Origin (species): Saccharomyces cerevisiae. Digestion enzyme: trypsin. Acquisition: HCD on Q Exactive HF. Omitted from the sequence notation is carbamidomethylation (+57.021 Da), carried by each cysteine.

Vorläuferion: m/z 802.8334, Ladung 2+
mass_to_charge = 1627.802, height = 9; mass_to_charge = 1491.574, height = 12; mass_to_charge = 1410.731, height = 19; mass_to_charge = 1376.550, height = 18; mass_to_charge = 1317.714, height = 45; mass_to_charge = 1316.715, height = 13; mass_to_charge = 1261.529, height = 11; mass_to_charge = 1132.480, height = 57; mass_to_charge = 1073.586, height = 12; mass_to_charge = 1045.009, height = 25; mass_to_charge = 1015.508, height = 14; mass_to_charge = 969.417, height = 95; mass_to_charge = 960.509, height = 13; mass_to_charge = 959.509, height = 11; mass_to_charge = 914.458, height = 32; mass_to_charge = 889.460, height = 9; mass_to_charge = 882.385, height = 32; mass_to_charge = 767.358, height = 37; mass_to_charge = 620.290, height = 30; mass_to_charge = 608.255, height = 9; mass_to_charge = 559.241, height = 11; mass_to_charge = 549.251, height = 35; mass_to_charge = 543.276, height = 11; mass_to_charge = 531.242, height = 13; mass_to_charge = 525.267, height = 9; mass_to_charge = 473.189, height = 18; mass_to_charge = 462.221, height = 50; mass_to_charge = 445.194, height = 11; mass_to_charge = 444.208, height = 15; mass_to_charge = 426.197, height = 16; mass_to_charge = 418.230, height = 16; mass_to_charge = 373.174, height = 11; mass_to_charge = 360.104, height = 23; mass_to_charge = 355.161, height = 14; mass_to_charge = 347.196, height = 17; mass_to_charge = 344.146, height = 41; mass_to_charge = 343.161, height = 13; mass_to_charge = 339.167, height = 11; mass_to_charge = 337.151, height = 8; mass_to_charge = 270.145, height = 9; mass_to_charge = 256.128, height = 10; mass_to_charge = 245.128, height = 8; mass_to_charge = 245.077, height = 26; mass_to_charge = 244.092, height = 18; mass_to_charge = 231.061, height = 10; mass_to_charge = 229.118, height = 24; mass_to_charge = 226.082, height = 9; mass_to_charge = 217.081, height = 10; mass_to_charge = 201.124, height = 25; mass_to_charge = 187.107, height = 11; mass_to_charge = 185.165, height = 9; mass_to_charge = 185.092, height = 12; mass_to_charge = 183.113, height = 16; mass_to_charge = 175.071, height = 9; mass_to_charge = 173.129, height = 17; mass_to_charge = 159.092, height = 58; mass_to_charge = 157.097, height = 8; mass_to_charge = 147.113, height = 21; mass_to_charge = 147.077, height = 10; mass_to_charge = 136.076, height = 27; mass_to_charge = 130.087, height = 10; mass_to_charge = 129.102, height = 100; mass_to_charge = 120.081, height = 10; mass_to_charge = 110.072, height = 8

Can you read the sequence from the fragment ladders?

The precursor m/z of 802.8334 at charge 2+ translates to a neutral mass of 1603.652 Da.

y series read C-terminus first; origin at water plus a proton (19.018):
y1 147.113: +128.095 = K
y3 347.196: +200.083 = a gap, perhaps A + E
y4 462.221: +115.025 = D
y5 549.251: +87.030 = S
y6 620.290: +71.039 = A
y7 767.358: +147.068 = F
y8 882.385: +115.027 = D
y9 969.417: +87.032 = S
y10 1132.480: +163.063 = Y
y11 1261.529: +129.049 = E
y12 1376.550: +115.021 = D
y13 1491.574: +115.024 = D
MH+ minus the last y ion: 113.09 = L/I

b series read N-terminus first; origin at a proton (1.007):
b2 229.118: +228.111 = a gap, perhaps D + L/I, or E + V, or M + P
b3 344.146: +115.028 = D
b4 473.189: +129.043 = E

So far the sequence reads LDDEYSDFASD{200.083}K, with masses in place of the unread parts. Each L may be isoleucine.

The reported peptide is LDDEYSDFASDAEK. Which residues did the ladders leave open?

200.083 = AE (calculated 200.080)
Peptide mass: 1603.653 Da (calculated).

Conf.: 99%
Ions assigned: y1 (147.113); y3 (347.196); y4 (462.221); y5 (549.251); y6 (620.290); y7 (767.358); y8 (882.385); y9 (969.417); y10 (1132.480); y11 (1261.529); y12 (1376.550); y13 (1491.574); b2 (229.118); b3 (344.146); b4 (473.189); y1-18 (129.102); y1-17 (130.087); y4-18 (444.208); y4-17 (445.194); y5-18 (531.242); a2 (201.124); int(DE-28) (217.081); int(DD) (231.061); int(DE) (245.077); int(DDE) (360.104); imm(F) (120.081); imm(Y) (136.076)